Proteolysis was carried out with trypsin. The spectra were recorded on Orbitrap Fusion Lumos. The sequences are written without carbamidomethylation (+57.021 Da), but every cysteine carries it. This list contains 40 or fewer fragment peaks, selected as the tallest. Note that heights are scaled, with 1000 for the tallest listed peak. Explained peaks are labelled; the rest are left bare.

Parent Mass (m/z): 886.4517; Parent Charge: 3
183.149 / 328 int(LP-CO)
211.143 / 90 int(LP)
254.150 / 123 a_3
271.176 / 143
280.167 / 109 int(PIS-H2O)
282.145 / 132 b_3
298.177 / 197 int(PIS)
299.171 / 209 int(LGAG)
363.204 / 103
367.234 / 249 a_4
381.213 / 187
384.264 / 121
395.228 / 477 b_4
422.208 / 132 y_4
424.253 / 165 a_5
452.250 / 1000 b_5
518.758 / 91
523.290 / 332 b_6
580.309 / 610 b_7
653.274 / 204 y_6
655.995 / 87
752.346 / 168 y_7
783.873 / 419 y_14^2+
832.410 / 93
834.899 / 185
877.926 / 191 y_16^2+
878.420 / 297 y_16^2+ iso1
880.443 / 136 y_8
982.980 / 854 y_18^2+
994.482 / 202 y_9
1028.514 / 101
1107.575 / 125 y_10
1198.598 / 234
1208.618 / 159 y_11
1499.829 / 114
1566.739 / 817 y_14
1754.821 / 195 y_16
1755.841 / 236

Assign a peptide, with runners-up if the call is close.
(pyro)-QAVLGAGLPISTPCTTINKVCASGMK
Confidence: very strong
Runners-up: none found